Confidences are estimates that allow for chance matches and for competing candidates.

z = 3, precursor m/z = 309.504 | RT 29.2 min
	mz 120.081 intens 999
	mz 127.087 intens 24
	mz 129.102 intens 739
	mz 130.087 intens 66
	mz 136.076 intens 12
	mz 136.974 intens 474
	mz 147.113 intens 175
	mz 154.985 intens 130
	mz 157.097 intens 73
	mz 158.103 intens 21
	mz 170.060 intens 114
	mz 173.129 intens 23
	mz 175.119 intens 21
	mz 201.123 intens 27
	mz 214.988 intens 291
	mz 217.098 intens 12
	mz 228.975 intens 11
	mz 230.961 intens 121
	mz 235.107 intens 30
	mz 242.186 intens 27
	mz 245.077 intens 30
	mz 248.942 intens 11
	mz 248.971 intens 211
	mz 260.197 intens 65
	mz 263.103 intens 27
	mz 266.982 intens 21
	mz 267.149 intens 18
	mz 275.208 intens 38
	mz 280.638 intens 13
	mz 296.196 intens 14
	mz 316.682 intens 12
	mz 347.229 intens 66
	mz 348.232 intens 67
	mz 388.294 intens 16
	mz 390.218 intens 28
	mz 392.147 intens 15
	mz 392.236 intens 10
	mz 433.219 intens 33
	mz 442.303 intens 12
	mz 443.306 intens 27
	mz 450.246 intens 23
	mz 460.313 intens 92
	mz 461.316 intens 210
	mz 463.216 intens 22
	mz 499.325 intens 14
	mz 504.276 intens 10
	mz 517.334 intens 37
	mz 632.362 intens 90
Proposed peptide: FFDELKK [99%]
PTMs: none | Formula: C45H67N9O12 | Monoisotopic mass: 925.4909 Da | Share of listed intensity explained: 49% | Cleavages seen: 6 of 6 | Residues whose order the peaks leave open: none
Explained peaks: 120.081 imm(F), 129.102 y1-H2O, 147.113 y1, 632.362 y5, 130.087 y1-NH3, 275.208 y2, 517.334 y4, 390.218 y6++, 267.149 a2, 388.294 y3, 392.147 FDE internal, 499.325 y4-H2O, 316.682 y5++

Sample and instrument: Recorded for this sample: organism: Metallosphaera javensis and Candidatus Micrarchaeota ARM-1; material: whole cells; treatment: co-culture with symbiont ARM-1. Proteins were digested with trypsin. How were the spectra acquired? On Orbitrap Exploris 480, using HCD.